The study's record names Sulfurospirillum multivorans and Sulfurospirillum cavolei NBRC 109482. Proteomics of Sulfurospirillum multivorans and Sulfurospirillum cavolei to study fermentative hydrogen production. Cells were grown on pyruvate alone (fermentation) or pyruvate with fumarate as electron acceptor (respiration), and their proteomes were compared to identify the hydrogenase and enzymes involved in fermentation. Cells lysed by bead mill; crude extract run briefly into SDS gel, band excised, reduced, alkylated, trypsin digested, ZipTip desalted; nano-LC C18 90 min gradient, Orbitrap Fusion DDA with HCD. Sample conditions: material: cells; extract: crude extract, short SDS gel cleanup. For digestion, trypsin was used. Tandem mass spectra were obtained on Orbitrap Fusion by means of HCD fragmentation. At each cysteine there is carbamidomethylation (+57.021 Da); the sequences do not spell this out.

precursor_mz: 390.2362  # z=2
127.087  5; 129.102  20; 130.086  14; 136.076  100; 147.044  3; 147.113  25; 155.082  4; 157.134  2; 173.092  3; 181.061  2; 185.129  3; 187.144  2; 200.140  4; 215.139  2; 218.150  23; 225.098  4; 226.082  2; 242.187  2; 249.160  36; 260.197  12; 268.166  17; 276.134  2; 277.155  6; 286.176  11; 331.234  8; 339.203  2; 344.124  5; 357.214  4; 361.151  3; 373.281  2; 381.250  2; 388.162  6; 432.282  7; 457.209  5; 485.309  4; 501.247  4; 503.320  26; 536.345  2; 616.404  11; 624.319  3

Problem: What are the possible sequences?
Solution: YLATIAK
Assignment confidence: 99%

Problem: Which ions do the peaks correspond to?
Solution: {"129.10": "y1-H2O", "130.09": "y1-NH3", "136.08": "immonium Y", "147.11": "y1", "155.08": "internal-AT-H2O", "157.13": "internal-LA-CO", "173.09": "internal-AT", "185.13": "internal-LA", "187.14": "internal-TI-CO", "200.14": "y2-H2O", "215.14": "internal-TI", "218.15": "y2", "249.16": "a2", "268.17": "internal-LAT-H2O", "277.16": "b2", "286.18": "internal-LAT", "331.23": "y3", "357.21": "internal-ATIA", "432.28": "y4", "485.31": "y5-H2O", "503.32": "y5", "616.40": "y6"}

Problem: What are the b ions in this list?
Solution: b2.

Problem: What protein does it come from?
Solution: dTDP-4-dehydrorhamnose reductase (rfbD, A0AA86AMY1, Sulfurospirillum multivorans), residues 85 to 91.